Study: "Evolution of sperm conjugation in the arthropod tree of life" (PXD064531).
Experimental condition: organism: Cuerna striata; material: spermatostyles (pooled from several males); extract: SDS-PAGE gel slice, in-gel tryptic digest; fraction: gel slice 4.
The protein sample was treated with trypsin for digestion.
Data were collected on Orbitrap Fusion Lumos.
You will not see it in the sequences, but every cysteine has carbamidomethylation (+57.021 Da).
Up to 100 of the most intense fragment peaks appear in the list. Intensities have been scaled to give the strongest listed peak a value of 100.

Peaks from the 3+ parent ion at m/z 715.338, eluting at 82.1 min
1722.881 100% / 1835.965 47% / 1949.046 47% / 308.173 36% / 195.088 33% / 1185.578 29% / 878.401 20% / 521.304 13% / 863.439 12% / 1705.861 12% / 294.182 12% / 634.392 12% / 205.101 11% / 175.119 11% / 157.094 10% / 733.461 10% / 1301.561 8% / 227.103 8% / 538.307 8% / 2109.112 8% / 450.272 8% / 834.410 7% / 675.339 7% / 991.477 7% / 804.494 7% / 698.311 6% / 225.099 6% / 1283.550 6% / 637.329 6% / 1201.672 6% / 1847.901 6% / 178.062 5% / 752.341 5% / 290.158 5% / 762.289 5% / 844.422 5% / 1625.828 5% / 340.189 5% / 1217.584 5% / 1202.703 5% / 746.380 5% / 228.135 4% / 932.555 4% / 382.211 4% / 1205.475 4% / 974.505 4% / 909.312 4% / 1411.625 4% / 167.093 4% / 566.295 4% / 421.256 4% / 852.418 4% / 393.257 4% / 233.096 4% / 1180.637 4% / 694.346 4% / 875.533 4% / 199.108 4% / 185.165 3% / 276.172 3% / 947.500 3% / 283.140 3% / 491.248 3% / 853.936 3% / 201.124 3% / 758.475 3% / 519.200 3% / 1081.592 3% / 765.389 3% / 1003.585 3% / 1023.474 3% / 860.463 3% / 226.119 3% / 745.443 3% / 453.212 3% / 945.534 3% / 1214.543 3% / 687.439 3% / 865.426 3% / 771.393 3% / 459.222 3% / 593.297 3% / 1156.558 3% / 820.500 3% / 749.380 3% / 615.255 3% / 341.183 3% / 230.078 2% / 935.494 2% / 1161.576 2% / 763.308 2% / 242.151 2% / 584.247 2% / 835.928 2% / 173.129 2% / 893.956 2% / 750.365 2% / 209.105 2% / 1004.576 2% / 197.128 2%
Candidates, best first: {"TMM[Oxidation]YQHADM[Oxidation]AGAAVIAGVFK": "85%", "something else": "15%"}
Calculated monoisotopic mass: 2142.9901 Da
Matched intensity: 14%
Backbone bonds with an ion: 11 of 19
Measured neutral mass: 2142.992 Da
Order taken from the database: T1-M2, M3-M9, F19-K20
Peaks accounted for:
y_2 294.18
y_3 393.26
y_3++ 197.13
y_4 450.27
y_5 521.30
y_6 634.39
y_7 733.46
y_8 804.49
y_9 875.53
y_10 932.56
y_11 1003.59
b_2 233.10
y_2-H2O 276.17
y_18-CH4SO 1847.90
b_11-CH4SO 1205.48
a_2 205.10
Probably co-isolated: GHLLPGVQRPPQNPWGSFR (3+), giving y_1 175.12, b_2 195.09, b_3 308.17, b_4 421.26, y_8 991.48, y_10 1185.58, y_14 1625.83, y_15 1722.88, y_16 1835.97, y_17 1949.05